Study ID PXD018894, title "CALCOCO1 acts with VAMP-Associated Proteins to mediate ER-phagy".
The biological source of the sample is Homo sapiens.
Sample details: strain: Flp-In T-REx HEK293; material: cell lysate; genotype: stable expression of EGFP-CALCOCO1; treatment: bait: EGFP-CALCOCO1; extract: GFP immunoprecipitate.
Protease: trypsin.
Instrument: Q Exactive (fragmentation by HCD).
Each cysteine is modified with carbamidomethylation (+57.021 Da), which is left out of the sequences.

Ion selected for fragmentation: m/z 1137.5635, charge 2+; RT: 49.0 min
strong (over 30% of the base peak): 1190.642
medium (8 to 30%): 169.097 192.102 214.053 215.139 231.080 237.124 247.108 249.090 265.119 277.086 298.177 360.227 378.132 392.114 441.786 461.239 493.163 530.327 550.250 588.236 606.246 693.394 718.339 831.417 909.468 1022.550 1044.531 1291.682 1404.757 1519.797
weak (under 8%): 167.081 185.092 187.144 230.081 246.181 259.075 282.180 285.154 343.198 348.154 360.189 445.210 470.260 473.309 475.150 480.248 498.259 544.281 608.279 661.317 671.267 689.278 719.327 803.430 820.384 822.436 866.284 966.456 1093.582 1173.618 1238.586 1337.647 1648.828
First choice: YTLTM(+15.99)EDLTPALSEYGINVK
Assignment confidence: 99%
PTMs: oxidation on M5; Chemical formula: C101H160N22O35S; Calculated monoisotopic mass: 2273.1137 Da; Error: -0.6 ppm; Bonds covered: 15 of 19; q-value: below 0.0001; Protein: Transcription initiation factor TFIID subunit 10 (TAF10, Q12962); Protein positions: 193-212; Observed mass: 2273.112 Da
Identified fragments:
y2+ 246.18
y3+ 360.23
y4+ 473.31
y5+ 530.33
y6+ 693.39
y7+ 822.44
y8+ 909.47
y9+ 1022.55
y10+ 1093.58
y11+ 1190.64
y12+ 1291.68
y13+ 1404.76
y14+ 1519.80
y15+ 1648.83
b2+ 265.12
y3-NH3+ 343.20
y11-NH3+ 1173.62
b2-H2O+ 247.11
b3-H2O+ 360.19
b4-H2O+ 461.24
b5-H2O+ 608.28
a2+ 237.12
int. PA 169.10
int. TL-CO 187.14
int. TL 215.14
int. TM(+15.99)-H2O 231.08
int. TM(+15.99) 249.09
int. M(+15.99)E-H2O 259.08
int. M(+15.99)E 277.09
int. PAL 282.18
int. GIN 285.15
int. TM(+15.99)E 378.13
int. M(+15.99)ED 392.11
int. TM(+15.99)ED 493.16
int. PALSE 498.26
int. PALSEY 661.32